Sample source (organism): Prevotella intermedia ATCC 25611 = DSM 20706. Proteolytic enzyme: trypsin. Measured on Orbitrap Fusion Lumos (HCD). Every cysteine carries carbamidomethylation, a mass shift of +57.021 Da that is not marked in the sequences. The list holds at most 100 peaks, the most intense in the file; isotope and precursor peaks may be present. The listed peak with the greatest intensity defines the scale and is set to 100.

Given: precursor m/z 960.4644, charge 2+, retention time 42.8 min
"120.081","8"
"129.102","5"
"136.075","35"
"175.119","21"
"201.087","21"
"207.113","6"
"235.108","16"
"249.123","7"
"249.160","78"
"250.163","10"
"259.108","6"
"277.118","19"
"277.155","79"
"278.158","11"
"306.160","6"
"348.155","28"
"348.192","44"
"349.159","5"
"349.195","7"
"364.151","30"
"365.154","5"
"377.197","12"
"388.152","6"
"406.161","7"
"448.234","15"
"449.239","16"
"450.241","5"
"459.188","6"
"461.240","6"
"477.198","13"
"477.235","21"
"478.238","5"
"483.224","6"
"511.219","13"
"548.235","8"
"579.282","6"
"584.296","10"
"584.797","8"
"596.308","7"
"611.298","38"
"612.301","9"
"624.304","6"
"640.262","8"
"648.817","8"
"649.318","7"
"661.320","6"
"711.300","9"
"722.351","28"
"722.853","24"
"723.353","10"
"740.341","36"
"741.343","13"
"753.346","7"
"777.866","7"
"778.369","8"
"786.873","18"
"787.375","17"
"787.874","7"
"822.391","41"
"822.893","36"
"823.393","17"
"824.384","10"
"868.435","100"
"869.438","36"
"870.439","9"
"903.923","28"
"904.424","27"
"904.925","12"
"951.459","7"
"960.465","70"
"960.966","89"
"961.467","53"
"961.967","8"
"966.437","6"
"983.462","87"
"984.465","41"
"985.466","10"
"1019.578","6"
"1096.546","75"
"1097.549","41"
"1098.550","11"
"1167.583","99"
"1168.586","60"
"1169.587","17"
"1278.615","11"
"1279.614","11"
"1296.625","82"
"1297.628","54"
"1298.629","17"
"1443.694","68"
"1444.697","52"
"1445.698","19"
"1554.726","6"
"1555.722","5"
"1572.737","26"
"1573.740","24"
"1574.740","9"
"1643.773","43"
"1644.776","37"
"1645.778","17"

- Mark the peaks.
  - Imm-F, 120.081
- Imm-Y, 136.075
- y1, 175.119
- internal AE, 201.087
- internal YA-CO, 207.113
- internal YA, 235.108
- internal EF-CO, 249.123
- a2, 249.160
- a2 M+1, 250.163
- internal EF-H2O, 259.108
- internal EF, 277.118
- b2, 277.155
- b2 M+1, 278.158
- y2, 306.160
- internal AEF, 348.155
- b3, 348.192
- internal AEF M+1, 349.159
- b3 M+1, 349.195
- internal YAE, 364.151
- internal YAE M+1, 365.154
- y3, 377.197
- internal EFE-H2O, 388.152
- internal EFE, 406.161
- y4, 448.234
- a4, 449.239
- a4 M+1, 450.241
- internal FEAL, 461.240
- internal AEFE, 477.198
- b4, 477.235
- b4 M+1, 478.238
- y8-H2O²⁺, 483.224
- internal YAEF, 511.219
- y10²⁺, 584.296
- y10²⁺ M+1, 584.797
- a5, 596.308
- y5, 611.298
- y5 M+1, 612.301
- b5, 624.304
- y11²⁺, 648.817
- y11²⁺ M+1, 649.318
- y12²⁺, 722.351
- y12²⁺ M+1, 722.853
- y12²⁺ M+2, 723.353
- y6, 740.341
- y6 M+1, 741.343
- b6, 753.346
- y13-H2O²⁺, 777.866
- y13-H2O²⁺ M+1, 778.369
- y13²⁺, 786.873
- y13²⁺ M+1, 787.375
- y13²⁺ M+2, 787.874
- y14²⁺, 822.391
- y14²⁺ M+1, 822.893
- y14²⁺ M+2, 823.393
- b7, 824.384
- y7, 868.435
- y7 M+1, 869.438
- y7 M+2, 870.439
- y15²⁺, 903.923
- y15²⁺ M+1, 904.424
- y15²⁺ M+2, 904.925
- parent-H2O²⁺, 951.459
- parent²⁺, 960.465
- parent²⁺ M+1, 960.966
- parent²⁺ M+2, 961.467
- parent²⁺ M+3, 961.967
- y8-NH3, 966.437
- y8, 983.462
- y8 M+1, 984.465
- y8 M+2, 985.466
- y9, 1096.546
- y9 M+1, 1097.549
- y9 M+2, 1098.550
- y10, 1167.583
- y10 M+1, 1168.586
- y10 M+2, 1169.587
- y11-H2O, 1278.615
- y11-H2O M+1, 1279.614
- y11, 1296.625
- y11 M+1, 1297.628
- y11 M+2, 1298.629
- y12, 1443.694
- y12 M+1, 1444.697
- y12 M+2, 1445.698
- y13-H2O, 1554.726
- y13-H2O M+1, 1555.722
- y13, 1572.737
- y13 M+1, 1573.740
- y13 M+2, 1574.740
- y14, 1643.773
- y14 M+1, 1644.776
- y14 M+2, 1645.778

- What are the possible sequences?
  IYAEFEALDKEYAAMR
Confidence: very high, 99%

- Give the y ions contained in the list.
  y1, y2, y3, y4, y5, y6, y7, y8, y9, y10, y11, y12, y13, y14 and y15.

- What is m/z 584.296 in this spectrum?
  The signal at m/z 584.296 corresponds to y10²⁺, namely the last 10 residues (ALDKEYAAMR), charge 2+.

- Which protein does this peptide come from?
  Thioredoxin (CTM62_03315, A0A2D3L5P3), residues 34 to 49 (shared; other genes: 9).